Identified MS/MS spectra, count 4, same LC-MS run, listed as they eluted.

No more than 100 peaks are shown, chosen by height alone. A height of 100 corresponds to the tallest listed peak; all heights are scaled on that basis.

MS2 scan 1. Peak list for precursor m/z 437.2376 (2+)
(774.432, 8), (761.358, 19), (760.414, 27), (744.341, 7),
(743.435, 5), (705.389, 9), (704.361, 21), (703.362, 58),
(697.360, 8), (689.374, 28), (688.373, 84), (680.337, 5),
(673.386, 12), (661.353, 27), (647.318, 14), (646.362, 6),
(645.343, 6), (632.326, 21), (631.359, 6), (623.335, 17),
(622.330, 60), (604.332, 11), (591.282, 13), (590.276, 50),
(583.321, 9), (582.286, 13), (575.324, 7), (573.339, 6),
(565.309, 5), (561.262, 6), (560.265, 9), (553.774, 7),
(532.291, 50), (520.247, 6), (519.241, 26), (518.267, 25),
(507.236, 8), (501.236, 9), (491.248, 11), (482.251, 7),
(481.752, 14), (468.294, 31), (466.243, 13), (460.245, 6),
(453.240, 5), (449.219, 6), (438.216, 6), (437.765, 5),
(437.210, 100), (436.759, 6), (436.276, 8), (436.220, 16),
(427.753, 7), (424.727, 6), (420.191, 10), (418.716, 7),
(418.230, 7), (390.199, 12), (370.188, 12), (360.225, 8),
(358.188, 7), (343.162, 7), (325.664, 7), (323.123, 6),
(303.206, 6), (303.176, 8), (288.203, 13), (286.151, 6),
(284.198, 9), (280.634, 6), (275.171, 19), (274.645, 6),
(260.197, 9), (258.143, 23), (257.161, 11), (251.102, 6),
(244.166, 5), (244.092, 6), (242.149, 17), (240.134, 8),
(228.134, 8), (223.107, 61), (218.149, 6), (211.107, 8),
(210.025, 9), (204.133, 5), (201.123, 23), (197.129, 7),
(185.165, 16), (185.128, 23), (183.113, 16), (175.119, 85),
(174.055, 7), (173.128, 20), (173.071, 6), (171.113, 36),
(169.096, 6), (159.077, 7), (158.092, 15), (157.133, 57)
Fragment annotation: 171.113 (b2); 257.161 (y2-H2O); 258.143 (y2-NH3); 275.171 (y2); 284.198 (b3); 390.199 (y3); 519.241 (y4); 520.247 (y4 13C); 590.276 (y5); 591.282 (y5 13C); 703.362 (y6); 704.361 (y6 13C)
Peptide call: GILAEDQK
Match probability: 0.98
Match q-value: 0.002; Residues the ladder does not order: G1-I2, Q7-K8

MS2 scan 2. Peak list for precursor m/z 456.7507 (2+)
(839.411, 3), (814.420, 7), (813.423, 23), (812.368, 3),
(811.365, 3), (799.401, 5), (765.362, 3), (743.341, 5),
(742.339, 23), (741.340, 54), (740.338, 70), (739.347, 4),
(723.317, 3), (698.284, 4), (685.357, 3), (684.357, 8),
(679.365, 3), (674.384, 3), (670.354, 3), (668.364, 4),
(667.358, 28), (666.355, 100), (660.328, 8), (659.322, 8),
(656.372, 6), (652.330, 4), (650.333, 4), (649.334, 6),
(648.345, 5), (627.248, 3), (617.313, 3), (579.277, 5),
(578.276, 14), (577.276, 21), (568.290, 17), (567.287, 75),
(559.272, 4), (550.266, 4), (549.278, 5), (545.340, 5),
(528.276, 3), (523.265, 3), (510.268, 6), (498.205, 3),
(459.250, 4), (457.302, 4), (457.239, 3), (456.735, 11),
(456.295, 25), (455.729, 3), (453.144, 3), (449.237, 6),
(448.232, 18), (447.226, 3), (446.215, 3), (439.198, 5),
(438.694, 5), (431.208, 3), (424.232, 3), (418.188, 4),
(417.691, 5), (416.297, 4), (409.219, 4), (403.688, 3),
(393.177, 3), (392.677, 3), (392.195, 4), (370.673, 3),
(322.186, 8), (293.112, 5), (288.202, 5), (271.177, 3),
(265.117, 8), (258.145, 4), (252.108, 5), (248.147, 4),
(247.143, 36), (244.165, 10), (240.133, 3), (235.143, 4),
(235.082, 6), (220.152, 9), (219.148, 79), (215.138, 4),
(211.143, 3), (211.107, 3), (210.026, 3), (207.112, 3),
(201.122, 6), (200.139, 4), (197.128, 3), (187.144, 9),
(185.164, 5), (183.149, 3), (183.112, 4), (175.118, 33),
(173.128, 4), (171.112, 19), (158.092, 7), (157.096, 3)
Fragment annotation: 157.096 (VG internal); 158.092 (y1-NH3); 175.118 (y1); 219.148 (a2); 220.152 (a2 13C); 240.133 (VGT-H2O internal); 247.143 (b2); 248.147 (b2 13C); 258.145 (VGT internal); 265.117 (TY internal); 392.195 (y3-NH3); 393.177 (GTYA internal); 409.219 (y3); 448.232 (parent-NH3++); 510.268 (y4); 549.278 (y5-H2O); 567.287 (y5); 568.290 (y5 13C); 648.345 (y6-H2O); 649.334 (b6-H2O); 650.333 (b6-H2O 13C); 666.355 (y6); 667.358 (y6 13C); 668.364 (y6 13C2); 813.423 (y7); 814.420 (y7 13C)
Peptide call: VFVGTYAR
Match probability: 0.99
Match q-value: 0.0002; Residues the ladder does not order: Y6-A7

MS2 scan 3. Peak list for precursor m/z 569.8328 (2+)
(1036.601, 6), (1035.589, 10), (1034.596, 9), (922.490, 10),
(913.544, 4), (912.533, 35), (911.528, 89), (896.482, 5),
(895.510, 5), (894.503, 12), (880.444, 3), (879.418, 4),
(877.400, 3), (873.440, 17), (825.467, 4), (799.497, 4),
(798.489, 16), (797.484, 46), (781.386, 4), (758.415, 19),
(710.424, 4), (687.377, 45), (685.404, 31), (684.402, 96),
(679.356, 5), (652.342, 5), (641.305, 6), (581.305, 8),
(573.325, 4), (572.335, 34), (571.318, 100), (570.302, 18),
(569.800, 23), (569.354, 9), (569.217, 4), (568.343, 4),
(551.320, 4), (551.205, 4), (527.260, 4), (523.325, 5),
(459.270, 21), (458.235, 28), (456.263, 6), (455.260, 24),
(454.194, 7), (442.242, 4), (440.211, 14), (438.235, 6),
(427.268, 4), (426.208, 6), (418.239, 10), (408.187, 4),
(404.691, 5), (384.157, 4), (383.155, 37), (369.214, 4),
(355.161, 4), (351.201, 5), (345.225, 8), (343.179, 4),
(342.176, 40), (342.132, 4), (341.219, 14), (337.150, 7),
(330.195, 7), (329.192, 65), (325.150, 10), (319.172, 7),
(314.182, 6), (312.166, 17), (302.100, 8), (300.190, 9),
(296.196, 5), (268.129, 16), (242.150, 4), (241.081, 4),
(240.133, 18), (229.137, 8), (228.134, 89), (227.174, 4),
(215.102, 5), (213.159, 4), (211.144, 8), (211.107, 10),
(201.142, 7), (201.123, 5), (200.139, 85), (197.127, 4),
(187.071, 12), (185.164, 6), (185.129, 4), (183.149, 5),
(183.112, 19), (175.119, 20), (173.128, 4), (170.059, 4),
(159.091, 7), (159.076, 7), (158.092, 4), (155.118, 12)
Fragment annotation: 158.092 (y1-NH3); 175.119 (y1); 200.139 (a2); 201.142 (a2 13C); 211.107 (b2-NH3); 227.174 (LI internal); 228.134 (b2); 229.137 (b2 13C); 312.166 (y3-NH3); 314.182 (a3); 325.150 (b3-NH3); 329.192 (y3); 330.195 (y3 13C); 341.219 (LNL internal); 342.176 (b3); 343.179 (b3 13C); 427.268 (a4); 438.235 (b4-NH3); 455.260 (b4); 456.263 (b4 13C); 458.235 (y4); 551.320 (b5-NH3); 684.402 (y6); 685.404 (y6 13C); 797.484 (y7); 798.489 (y7 13C); 799.497 (y7 13C2); 894.503 (y8-NH3); 895.510 (y8-NH3 13C); 911.528 (y8); 912.533 (y8 13C)
Peptide call: NLNLIIEPGR
Match probability: 0.99
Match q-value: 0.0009; Residues the ladder does not order: N1-L2, P8-G9

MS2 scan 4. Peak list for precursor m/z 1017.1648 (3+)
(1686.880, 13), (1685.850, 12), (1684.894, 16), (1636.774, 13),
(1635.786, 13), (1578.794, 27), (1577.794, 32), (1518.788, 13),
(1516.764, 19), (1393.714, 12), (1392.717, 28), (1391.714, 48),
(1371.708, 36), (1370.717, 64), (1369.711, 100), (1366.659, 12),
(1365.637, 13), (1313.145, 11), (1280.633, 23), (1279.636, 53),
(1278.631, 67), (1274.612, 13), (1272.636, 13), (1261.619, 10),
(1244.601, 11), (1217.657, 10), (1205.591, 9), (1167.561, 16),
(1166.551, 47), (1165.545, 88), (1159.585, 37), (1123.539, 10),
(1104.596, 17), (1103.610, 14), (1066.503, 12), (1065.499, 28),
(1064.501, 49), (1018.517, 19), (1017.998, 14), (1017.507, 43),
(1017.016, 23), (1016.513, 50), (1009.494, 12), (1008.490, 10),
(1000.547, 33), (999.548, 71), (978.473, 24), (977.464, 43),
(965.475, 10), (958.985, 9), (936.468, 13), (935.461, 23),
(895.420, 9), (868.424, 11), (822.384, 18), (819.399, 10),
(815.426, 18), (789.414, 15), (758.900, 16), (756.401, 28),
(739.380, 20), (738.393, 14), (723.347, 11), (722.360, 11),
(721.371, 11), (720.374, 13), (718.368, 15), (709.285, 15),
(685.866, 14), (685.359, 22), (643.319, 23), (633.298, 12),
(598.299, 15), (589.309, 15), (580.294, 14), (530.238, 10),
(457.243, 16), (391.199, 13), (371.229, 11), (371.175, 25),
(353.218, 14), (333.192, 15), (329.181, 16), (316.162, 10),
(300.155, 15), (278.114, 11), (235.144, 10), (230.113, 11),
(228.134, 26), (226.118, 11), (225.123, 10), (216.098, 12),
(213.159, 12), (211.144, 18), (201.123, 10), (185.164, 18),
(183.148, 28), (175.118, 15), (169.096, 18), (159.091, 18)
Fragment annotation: 175.118 (y1); 235.144 (a2); 329.181 (NLT internal); 371.175 (PLC(+57.02) internal); 580.294 (y10++); 685.359 (y12++); 685.866 (y12++ 13C); 718.368 (y6); 758.900 (y13++); 789.414 (y7); 815.426 (b7); 999.548 (y9); 1000.547 (y9 13C); 1159.585 (y10); 1205.591 (b11); 1365.637 (b12); 1369.711 (y12); 1370.717 (y12 13C); 1371.708 (y12 13C2); 1516.764 (y13); 1684.894 (y15)
Peptide call: YVDPLNLTAM(+15.99)AC(+57.02)PAFPLC(+57.02)PLAITEAER
Match probability: 0.90
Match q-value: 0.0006; Residues the ladder does not order: Y1-L7, T8-A11, P13-A14, P16-L17, P19-L20, I22-E26

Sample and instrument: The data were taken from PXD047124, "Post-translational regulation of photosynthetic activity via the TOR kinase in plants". The sample analysed here came from Nicotiana benthamiana. Recorded for this sample: material: leaf; treatment: biotin labelling; time: 30 min; extract: streptavidin enrichment of biotinylated proteins. Protease: trypsin. Note that the data were acquired on Q Exactive with HCD fragmentation.